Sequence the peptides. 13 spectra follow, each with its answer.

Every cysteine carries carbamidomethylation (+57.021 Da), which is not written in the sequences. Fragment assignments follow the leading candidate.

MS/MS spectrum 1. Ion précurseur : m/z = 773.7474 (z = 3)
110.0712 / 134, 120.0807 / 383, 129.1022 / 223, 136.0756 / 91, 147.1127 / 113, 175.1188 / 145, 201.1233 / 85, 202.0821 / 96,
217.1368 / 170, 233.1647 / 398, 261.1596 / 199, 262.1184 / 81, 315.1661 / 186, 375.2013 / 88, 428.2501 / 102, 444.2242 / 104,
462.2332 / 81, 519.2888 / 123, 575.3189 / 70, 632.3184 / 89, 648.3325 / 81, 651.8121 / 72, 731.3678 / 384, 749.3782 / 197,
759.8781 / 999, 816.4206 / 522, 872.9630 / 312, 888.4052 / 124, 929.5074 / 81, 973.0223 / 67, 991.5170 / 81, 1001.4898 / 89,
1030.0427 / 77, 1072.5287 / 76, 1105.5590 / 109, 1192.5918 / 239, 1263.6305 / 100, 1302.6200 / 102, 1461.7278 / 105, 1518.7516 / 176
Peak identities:
mz,ion
175.1188,y1
519.2888,y5
648.3325,y6
749.3782,y7
991.5170,y9
1105.5590,y10
1192.5918,y11
1263.6305,y12
632.3184,y12++
1461.7278,y14
731.3678,y14++
1518.7516,y15
759.8781,y15++
816.4206,y16++
872.9630,y17++
1030.0427,y20++
261.1596,b2
375.2013,b3
462.2332,b4
575.3189,b5
444.2242,b4-H2O
233.1647,a2
201.1233,internal-SL
202.0821,internal-NS
262.1184,internal-FN
315.1661,internal-NSL
428.2501,internal-NSLL
120.0807,imm. F
Sequences that fit:
1. LFNSLLLGPTASNNKTEGSSLR (confidence 99%)
Mass error: -1.1 ppm | Stretches of unproven order: L1-F2, P9-T10, N14-K15, G18-L21

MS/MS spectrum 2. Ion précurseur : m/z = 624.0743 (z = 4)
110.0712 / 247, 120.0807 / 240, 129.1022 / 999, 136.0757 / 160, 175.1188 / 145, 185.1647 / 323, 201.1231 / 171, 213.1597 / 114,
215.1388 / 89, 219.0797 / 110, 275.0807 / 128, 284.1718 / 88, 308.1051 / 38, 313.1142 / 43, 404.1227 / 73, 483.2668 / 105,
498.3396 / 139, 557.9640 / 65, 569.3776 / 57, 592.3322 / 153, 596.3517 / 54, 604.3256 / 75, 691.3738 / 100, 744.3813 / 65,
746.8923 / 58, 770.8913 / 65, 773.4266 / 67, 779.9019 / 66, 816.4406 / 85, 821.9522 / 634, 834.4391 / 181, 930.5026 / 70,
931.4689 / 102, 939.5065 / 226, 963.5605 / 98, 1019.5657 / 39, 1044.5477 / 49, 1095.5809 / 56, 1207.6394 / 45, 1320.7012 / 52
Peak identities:
mz,ion
284.1718,y2
483.2668,y4
596.3517,y5
1095.5809,y9
691.3738,y12++
834.4391,y15++
939.5065,y17++
213.1597,b2
129.1022,y1-H2O
746.8923,y13-NH3++
930.5026,y17-H2O++
185.1647,a2
404.1227,internal-NCE
110.0712,imm. H
Sequences that fit:
1. LVNCEPIGTQASKLEEQIAQHK (confidence 90%)
Mass error: -0.5 ppm | Stretches of unproven order: L1-V2, N3-E5, P6-I7, G8-Q10, A11-K13, L14-Q17, A19-Q20, H21-K22

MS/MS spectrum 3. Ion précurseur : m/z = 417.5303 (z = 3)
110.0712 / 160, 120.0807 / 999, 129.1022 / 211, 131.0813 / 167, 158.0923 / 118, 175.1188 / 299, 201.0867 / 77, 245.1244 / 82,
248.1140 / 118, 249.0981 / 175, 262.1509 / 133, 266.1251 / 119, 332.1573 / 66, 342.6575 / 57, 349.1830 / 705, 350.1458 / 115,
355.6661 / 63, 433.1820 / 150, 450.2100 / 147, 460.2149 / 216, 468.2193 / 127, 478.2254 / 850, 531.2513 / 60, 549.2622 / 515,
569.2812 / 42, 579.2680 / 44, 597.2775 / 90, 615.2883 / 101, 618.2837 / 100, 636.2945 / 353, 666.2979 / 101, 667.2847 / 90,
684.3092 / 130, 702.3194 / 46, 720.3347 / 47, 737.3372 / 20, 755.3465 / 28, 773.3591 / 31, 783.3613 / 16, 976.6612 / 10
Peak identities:
mz,ion
175.1188,y1
262.1509,y2
349.1830,y3
478.2254,y4
549.2622,y5
636.2945,y6
783.3613,y7
266.1251,b2
468.2193,b4
615.2883,b5
702.3194,b6
773.3591,b7
158.0923,y1-NH3
245.1244,y2-NH3
332.1573,y3-NH3
460.2149,y4-H2O
531.2513,y5-H2O
618.2837,y6-H2O
248.1140,b2-H2O
249.0981,b2-NH3
350.1458,b3-NH3
450.2100,b4-H2O
597.2775,b5-H2O
684.3092,b6-H2O
342.6575,b6-H2O++
755.3465,b7-H2O
201.0867,internal-AE
110.0712,imm. H
120.0807,imm. F
Sequences that fit:
1. QHTTFSAESSR (confidence 99%)
Mass error: +0.3 ppm | Stretches of unproven order: Q1-H2

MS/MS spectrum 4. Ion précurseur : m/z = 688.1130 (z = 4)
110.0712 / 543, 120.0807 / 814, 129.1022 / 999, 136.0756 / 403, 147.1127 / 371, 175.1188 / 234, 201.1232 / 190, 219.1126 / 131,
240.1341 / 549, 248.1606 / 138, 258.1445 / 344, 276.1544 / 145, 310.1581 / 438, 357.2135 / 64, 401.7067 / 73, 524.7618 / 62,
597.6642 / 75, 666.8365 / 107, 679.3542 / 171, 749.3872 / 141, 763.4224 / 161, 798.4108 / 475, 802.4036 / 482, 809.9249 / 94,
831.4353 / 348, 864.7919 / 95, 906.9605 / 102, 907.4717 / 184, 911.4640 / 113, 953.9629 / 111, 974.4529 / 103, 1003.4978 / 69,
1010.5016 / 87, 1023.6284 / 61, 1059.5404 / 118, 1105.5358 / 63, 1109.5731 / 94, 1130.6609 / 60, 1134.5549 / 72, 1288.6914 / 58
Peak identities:
mz,ion
147.1127,y1
276.1544,y2
911.4640,y8
524.7618,y9++
1105.5358,y10
666.8365,y13++
749.3872,y21+++
798.4108,y22+++
831.4353,y23+++
258.1445,b3
357.2135,b4
129.1022,y1-H2O
240.1341,b3-H2O
110.0712,imm. H
120.0807,imm. F
Sequences that fit:
1. ASVVFVDRTLDLTGAVGHHGDNLVEK (confidence 90%)
Mass error: +1.2 ppm | Stretches of unproven order: A1-V3, V6-T13, G14-V16, H19-V24

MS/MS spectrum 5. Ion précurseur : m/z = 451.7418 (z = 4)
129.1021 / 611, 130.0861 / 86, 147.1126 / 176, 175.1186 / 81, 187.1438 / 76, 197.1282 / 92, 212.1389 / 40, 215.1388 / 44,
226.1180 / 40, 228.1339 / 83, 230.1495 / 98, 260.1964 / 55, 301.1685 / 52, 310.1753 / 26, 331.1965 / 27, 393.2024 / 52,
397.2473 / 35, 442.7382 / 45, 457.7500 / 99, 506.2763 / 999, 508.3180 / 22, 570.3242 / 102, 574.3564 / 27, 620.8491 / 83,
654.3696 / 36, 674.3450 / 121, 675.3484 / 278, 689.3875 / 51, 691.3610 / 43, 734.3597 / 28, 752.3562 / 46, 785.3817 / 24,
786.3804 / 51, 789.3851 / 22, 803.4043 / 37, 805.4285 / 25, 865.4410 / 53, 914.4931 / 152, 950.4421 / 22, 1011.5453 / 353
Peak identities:
mz,ion
147.1126,y1
310.1753,y5++
734.3597,y6
950.4421,y8
129.1021,y1-H2O
130.0861,y1-NH3
230.1495,y2-H2O
301.1685,y5-H2O++
Sequences that fit:
1. QILSNKGLSEDEKNTK (confidence 90%)
Mass error: +0.4 ppm | Stretches of unproven order: Q1-L8, S9-E10, E12-T15

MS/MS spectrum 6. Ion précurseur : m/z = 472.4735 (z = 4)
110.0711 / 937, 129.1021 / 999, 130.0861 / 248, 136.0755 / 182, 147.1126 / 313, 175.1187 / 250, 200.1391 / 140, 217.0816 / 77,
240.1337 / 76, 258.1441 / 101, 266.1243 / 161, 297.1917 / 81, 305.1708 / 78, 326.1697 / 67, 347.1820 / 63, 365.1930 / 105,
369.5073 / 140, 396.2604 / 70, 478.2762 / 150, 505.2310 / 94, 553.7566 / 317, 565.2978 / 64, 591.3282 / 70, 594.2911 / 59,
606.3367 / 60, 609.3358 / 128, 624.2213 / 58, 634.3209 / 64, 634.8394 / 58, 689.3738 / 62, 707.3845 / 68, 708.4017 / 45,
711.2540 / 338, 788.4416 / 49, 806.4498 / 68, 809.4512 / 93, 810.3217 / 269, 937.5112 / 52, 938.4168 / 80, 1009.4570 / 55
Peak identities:
mz,ion
175.1187,y1
624.2213,y4
711.2540,y5
810.3217,y6
938.4168,y7
1009.4570,y8
505.2310,y8++
553.7566,y9++
369.5073,y9+++
565.2978,b5
634.3209,b6-H2O
297.1917,internal-PAK
396.2604,internal-PAKV
136.0755,imm. Y
Sequences that fit:
1. KYSSVSEPAKVSECCR (confidence 99%)
Mass error: -0.7 ppm | Stretches of unproven order: K1-V5, S6-E7, E13-C15

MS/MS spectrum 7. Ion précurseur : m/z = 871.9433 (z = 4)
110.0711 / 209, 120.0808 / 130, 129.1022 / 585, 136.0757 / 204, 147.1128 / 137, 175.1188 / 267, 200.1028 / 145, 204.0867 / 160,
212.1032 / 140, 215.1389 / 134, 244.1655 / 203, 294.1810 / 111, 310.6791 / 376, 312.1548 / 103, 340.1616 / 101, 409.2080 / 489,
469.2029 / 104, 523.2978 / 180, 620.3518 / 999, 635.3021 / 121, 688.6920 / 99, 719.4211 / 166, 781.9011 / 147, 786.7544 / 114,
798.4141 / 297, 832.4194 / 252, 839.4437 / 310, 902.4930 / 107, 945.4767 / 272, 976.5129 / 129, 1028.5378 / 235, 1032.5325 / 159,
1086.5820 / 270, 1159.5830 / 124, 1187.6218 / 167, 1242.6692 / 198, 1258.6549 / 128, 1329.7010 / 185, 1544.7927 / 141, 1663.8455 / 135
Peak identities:
mz,ion
175.1188,y1
523.2978,y5
620.3518,y6
310.6791,y6++
719.4211,y7
976.5129,y9
1187.6218,y11
798.4141,y15++
1086.5820,b9
781.9011,b13++
1663.8455,b14
832.4194,b14++
945.4767,b16++
1544.7927,b13-H2O
212.1032,internal-PN
215.1389,internal-TL
294.1810,internal-PPV
312.1548,internal-PVD
340.1616,internal-PNQ
409.2080,internal-PPVD
469.2029,internal-PNQE
635.3021,internal-PEPPVD
120.0808,imm. F
Sequences that fit:
1. KVNMISREQFDTLTPEPPVDPNQEVPPGPPR (confidence 90%)
Mass error: -0.4 ppm | Stretches of unproven order: K1-Q9, F10-L13, P15-E16, P17-D20, P21-N22, Q23-E24, P27-P30

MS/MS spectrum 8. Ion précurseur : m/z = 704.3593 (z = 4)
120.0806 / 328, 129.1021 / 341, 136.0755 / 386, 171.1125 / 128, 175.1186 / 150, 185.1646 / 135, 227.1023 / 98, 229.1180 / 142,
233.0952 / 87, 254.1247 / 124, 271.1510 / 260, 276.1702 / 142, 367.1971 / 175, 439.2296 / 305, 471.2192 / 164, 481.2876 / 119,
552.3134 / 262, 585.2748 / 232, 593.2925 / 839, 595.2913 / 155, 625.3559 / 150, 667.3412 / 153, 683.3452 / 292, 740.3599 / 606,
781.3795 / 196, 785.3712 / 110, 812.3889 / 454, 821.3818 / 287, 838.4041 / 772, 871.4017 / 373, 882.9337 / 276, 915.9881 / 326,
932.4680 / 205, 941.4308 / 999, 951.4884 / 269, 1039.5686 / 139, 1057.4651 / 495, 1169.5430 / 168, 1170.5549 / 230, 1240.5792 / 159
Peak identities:
mz,ion
175.1186,y1
439.2296,y3
552.3134,y4
667.3412,y5
781.3795,y6
838.4041,y7
951.4884,y8
915.9881,y16++
233.0952,b2
595.2913,b5
821.3818,b7
882.9337,b15++
932.4680,b16++
120.0806,imm. F
136.0755,imm. Y
Sequences that fit:
1. MTFKSPEYPEGRDIIVIGNDITYR (confidence 99%)
Mass error: +0.8 ppm | Stretches of unproven order: M1-T2, F3-S5, P6-E7, P9-I15, T22-Y23

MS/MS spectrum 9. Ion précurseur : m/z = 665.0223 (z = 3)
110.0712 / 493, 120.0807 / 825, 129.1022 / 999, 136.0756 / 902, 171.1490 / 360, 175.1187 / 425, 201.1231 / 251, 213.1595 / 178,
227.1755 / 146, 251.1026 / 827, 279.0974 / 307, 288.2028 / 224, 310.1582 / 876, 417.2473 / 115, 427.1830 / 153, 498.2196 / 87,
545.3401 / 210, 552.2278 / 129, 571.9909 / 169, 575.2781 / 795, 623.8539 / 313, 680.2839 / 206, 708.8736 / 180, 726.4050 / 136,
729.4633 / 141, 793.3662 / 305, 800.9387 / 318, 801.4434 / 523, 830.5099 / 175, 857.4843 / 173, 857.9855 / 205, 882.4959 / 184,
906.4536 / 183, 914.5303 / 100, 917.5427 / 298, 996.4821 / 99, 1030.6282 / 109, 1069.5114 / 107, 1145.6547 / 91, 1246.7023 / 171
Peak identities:
mz,ion
552.2278,y4
680.2839,y5
793.3662,y6
906.4536,y7
1069.5114,y8
129.1022,y1-H2O
171.1490,a2
136.0756,imm. Y
Sequences that fit:
1. VVPVSLSELYLLQCNMK (confidence 90%)
Mass error: +1.3 ppm | Stretches of unproven order: V1-L9, C14-K17

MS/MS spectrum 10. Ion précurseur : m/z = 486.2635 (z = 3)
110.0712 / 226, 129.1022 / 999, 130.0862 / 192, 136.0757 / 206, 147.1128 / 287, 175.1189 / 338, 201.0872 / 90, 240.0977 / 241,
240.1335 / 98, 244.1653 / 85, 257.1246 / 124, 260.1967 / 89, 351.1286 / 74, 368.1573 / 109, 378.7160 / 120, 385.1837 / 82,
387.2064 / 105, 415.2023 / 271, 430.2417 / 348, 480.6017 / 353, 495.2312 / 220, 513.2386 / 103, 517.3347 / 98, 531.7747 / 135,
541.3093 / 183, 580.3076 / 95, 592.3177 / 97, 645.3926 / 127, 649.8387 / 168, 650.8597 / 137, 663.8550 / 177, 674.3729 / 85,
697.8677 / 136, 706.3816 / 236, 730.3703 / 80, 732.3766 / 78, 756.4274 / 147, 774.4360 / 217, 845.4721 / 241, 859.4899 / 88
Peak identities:
mz,ion
147.1128,y1
260.1967,y2
517.3347,y4
645.3926,y5
774.4360,y6
845.4721,y7
257.1246,b2
385.1837,b3
513.2386,b4
129.1022,y1-H2O
130.0862,y1-NH3
756.4274,y6-H2O
378.7160,y6-H2O++
592.3177,y10-NH3++
240.0977,b2-NH3
368.1573,b3-NH3
495.2312,b4-H2O
Sequences that fit:
1. QQQQVAEQEKLK (confidence 99%)
Mass error: +0.4 ppm | Stretches of unproven order: E9-K10

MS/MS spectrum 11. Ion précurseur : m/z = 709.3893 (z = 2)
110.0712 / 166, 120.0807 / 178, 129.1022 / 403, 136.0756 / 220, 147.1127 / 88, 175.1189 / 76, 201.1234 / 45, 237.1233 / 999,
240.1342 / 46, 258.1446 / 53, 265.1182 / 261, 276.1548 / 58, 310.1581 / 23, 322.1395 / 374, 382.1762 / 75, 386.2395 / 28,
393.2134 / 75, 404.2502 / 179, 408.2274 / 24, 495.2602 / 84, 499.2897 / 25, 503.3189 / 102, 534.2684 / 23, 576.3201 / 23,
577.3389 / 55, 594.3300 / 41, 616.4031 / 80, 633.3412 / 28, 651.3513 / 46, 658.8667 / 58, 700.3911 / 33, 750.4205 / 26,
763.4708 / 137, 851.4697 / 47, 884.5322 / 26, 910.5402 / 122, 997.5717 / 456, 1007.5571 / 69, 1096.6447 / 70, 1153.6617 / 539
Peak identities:
mz,ion
147.1127,y1
276.1548,y2
404.2502,y3
503.3189,y4
616.4031,y5
763.4708,y6
910.5402,y7
997.5717,y8
499.2897,y8++
1096.6447,y9
1153.6617,y10
577.3389,y10++
658.8667,y11++
265.1182,b2
322.1395,b3
129.1022,y1-H2O
258.1446,y2-H2O
386.2395,y3-H2O
237.1233,a2
700.3911,precursor-H2O++
382.1762,internal-SFF
408.2274,internal-FFL
495.2602,internal-SFFL
120.0807,imm. F
136.0756,imm. Y
Sequences that fit:
1. TYGVSFFLVKEK (confidence 99%)
Mass error: -0.9 ppm | Stretches of unproven order: none

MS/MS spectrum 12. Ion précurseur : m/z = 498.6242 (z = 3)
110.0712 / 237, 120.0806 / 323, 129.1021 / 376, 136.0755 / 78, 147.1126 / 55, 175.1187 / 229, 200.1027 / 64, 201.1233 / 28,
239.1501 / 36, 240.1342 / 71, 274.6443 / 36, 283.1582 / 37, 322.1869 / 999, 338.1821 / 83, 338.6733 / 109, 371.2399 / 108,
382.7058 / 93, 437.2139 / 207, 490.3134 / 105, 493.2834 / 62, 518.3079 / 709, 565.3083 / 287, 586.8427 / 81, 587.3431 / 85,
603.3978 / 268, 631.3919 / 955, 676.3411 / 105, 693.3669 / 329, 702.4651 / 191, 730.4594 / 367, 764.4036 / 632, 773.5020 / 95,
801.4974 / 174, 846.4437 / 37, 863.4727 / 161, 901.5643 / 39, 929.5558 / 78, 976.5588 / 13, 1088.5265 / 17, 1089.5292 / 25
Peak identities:
mz,ion
175.1187,y1
322.1869,y2
437.2139,y3
565.3083,y4
283.1582,y4++
693.3669,y5
764.4036,y6
382.7058,y6++
863.4727,y7
976.5588,y8
371.2399,b3
518.3079,b4
631.3919,b5
730.4594,b6
801.4974,b7
929.5558,b8
586.8427,b10++
274.6443,y4-NH3++
676.3411,y5-NH3
338.1821,y5-H2O++
338.6733,y5-NH3++
846.4437,y7-NH3
490.3134,a4
603.3978,a5
702.4651,a6
773.5020,a7
901.5643,a8
200.1027,internal-AQ
120.0806,imm. F
587.3431,b10++ isotope
Sequences that fit:
1. RLTFLVAQKDFR (confidence 99%)
Mass error: -0.4 ppm | Stretches of unproven order: R1-T3

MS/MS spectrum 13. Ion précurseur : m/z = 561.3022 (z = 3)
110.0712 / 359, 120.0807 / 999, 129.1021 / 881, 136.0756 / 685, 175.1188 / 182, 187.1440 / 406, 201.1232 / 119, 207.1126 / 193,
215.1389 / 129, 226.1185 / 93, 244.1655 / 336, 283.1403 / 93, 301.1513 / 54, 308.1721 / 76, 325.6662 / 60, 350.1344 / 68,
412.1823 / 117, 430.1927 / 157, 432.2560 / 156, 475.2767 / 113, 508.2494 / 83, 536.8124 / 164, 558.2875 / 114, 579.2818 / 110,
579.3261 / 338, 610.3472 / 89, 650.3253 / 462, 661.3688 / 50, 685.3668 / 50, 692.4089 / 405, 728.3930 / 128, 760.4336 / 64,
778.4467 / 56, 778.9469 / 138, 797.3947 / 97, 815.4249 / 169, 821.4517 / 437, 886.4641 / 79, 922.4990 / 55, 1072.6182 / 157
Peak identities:
mz,ion
661.3688,y5
760.4336,y6
1072.6182,y9
536.8124,y9++
610.3472,y10++
350.1344,b3
129.1021,y1-H2O
207.1126,a2
685.3668,internal-PSKVCL
120.0807,imm. F
136.0756,imm. Y
Sequences that fit:
1. YADIFPSKVCLQLK (confidence 90%)
Mass error: -3.6 ppm | Stretches of unproven order: Y1-D3, P6-K8, C10-K14

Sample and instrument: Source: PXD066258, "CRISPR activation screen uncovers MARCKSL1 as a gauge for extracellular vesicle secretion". Origin (species): Homo sapiens. The proteins underwent trypsin digestion. The peptide ions were fragmented by HCD.